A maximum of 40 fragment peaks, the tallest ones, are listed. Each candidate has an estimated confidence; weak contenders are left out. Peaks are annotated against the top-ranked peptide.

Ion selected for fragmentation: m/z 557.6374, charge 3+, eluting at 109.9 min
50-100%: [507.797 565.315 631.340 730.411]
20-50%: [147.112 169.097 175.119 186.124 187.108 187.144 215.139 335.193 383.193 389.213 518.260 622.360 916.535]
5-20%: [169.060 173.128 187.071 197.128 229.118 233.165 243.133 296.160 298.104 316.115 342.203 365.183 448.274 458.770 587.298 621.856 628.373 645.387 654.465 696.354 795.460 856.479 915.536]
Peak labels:
- y1 +R, 175.119
- y3 +VD, 389.213
- y4 +E, 518.260
- y5 +L, 631.340
- y6 +V, 730.411
- y7 +K[Carbamidomethyl], 915.536
- y8++ +V, 507.797
- y9++ +D, 565.315
- y10++ +I, 621.856
- b2 +EG, 187.071
- b3 +E, 316.115
- b2-H2O, 169.060
- b3-H2O, 298.104
- int. EI-CO, 215.139
- int. ID, 229.118
- int. EI, 243.133
- int. IID, 342.203
Call: EGEIIDVK[Carbamidomethyl]VLEVDR
P(correct): 90%
Not ruled out: none
Modified residues: carbamidomethylation on K8
Theoretical neutral mass: 1669.8887 Da
Error: +1.0 ppm
Order taken from the database: E1-G2, V12-D13

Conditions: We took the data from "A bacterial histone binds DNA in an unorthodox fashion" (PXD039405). Conditions of this sample: organism: Bdellovibrio bacteriovorus; material: cells; extract: whole cell extract; method: Q Exactive, HCD, 120 min gradient. The proteins had been digested by trypsin. Fragmentation | HCD.